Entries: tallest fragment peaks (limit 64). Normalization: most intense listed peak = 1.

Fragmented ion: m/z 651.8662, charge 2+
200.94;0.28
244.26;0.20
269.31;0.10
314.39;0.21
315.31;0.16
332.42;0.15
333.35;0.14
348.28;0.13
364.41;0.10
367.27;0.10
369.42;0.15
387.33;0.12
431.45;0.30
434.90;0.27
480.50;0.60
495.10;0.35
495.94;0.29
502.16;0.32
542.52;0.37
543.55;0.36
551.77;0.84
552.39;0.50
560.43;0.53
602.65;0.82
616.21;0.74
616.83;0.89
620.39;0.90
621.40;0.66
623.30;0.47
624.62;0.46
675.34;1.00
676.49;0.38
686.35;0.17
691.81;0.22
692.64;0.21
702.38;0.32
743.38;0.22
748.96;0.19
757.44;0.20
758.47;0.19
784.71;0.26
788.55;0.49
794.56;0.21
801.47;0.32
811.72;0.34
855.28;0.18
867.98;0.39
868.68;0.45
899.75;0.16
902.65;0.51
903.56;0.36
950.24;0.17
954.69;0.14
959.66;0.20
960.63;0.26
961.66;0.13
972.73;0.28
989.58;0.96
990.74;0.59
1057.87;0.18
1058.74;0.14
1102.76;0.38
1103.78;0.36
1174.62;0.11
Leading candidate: SLLSNLDEVK[Carbamidomethyl]K - more likely than not; else SLLSNLDEVKK[Carbamidomethyl] - less likely
Precursor neutral mass: 1301.718 Da
Peak annotations, assuming the first:
332.42  y2
431.45  y3
560.43  y4
675.34  y5
788.55  y6
902.65  y7
989.58  y8
1102.76  y9
743.38  b7
314.39  b3 or y2-18
676.49  y5 iso1
903.56  y7 iso1
990.74  y8 iso1

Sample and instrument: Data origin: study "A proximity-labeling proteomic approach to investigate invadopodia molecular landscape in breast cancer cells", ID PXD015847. Species sampled: Homo sapiens. Sample conditions: strain: MDA-MB-231; material: cells; extract: avidin pulldown of biotinylated proteins. Digestion of the proteins employed trypsin. The data come from LTQ Orbitrap Velos. MS2 resolution: low (0.5 m/z tolerance).